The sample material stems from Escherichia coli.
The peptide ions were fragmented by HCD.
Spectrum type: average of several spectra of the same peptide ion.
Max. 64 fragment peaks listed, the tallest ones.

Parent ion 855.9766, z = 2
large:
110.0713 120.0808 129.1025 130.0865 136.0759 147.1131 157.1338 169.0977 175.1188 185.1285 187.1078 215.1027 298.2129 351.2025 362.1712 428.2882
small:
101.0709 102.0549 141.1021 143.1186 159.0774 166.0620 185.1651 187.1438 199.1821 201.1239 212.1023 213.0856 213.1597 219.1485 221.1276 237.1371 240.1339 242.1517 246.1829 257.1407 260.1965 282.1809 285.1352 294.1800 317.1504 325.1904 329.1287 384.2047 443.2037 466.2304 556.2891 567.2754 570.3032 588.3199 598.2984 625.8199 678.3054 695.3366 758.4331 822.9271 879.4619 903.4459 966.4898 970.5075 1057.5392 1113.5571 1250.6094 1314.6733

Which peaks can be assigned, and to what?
{"y1 +K": 147.1131, "y2 +L": 260.1965, "y4 +PA": 428.2882, "y5 +C[Carbamidomethyl]": 588.3199, "y7 +GL": 758.4331, "y9 +PD": 970.5075, "y10 +S": 1057.5392, "y13 +SAV": 1314.6733, "b2 +AI": 185.1285, "b3 +I": 298.2129, "y1-H2O": 129.1025, "y1-NH3": 130.0865, "a2": 157.1338, "int PAL": 282.1809, "int C[Carbamidomethyl]PA": 329.1287}

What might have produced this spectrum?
{"AIIVSAVSPDGLC[Carbamidomethyl]PALK": "very strong"}

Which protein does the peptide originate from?
Autoinducer 2-binding protein LsrB (lsrB, P76142), residues 87 to 103.